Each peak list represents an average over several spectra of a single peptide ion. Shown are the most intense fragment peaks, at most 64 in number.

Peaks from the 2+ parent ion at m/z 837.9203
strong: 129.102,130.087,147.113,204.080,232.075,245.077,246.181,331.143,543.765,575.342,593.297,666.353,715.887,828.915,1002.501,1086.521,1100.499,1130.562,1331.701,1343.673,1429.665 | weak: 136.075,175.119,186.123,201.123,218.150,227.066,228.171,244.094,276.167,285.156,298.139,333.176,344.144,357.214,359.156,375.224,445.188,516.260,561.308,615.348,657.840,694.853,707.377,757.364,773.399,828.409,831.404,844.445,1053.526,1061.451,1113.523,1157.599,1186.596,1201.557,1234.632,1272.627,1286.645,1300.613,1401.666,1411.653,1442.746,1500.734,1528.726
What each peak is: 715.887 y13++; 666.353 y12++; 246.181 y2; 245.077 b2; 1429.665 b13; 147.113 y1; 129.102 y1-H2O; 1331.701 y12; 828.915 precursor-H2O++; 130.087 y1-NH3; 1100.499 b10; 575.342 y5; 1528.726 b14; 357.214 y3-H2O; 844.445 y8; 1300.613 b12; 375.224 y3; 344.144 b3; 445.188 internal DTVE; 227.066 b2-H2O; 831.404 b7; 1401.666 a13; 1411.653 b13-H2O; 657.840 y12-NH3++; 201.123 internal TV; 1500.734 a14; 1201.557 b11; 1234.632 y11; 773.399 y14++; 228.171 y2-H2O; 707.377 y13-NH3++; 1272.627 a12
Possible identities:
  Q[Deamidated]DVPSFRPGDTVEVK (prob. 0.99)
PTMs: deamidation on Q1; Monoisotopic mass: 1673.8261 Da; Source protein: Large ribosomal subunit protein bL19 (rplS, P0A7K6); Location: 15-29; Taxon: Escherichia coli; Order taken from the database: S5-R7, P8-D10

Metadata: Organism of origin: Escherichia coli. Fragmented using HCD.